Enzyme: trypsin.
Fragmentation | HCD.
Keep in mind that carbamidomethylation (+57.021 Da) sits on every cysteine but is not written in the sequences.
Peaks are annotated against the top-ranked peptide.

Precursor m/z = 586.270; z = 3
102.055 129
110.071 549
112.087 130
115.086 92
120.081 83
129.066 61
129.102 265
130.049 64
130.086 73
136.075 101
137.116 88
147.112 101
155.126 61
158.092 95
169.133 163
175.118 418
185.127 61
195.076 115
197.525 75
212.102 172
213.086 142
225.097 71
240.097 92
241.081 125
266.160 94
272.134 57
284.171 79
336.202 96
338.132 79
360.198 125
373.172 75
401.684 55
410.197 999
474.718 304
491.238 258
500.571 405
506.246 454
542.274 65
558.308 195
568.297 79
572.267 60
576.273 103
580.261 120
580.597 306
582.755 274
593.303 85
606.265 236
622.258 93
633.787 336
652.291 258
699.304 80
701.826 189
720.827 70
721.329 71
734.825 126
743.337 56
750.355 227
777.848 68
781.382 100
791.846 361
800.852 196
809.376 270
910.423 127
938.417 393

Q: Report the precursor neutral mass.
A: 1755.788 Da, where the mass equals 3 times (m/z − 1.00728).

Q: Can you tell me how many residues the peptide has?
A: Residues: 15.

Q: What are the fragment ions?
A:
102.055  imm. E
112.087  imm. R-NH3
158.092  y1-NH3
175.118  y1
213.086  a2
241.081  b2
272.134  y2-NH3
338.132  b3
360.198  y3
373.172  y6-NH3^2
401.684  y7-NH3^2
410.197  y7^2
474.718  y8^2
491.238  y4
506.246  y13^3
576.273  b10^2
580.261  p-H2O^3
580.597  p-NH3^3
582.755  y10^2
593.303  b5
606.265  y5
633.787  b11^2
652.291  y11-NH3^2
699.304  b12^2
701.826  y12-NH3^2
734.825  b13^2
750.355  y13-NH3^2
781.382  a7
791.846  b14^2
809.376  b7
910.423  a8
938.417  b8

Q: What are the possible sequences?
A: [Gln->pyro-Glu]-QEPVRSEEGRDMANR
P(correct): 99%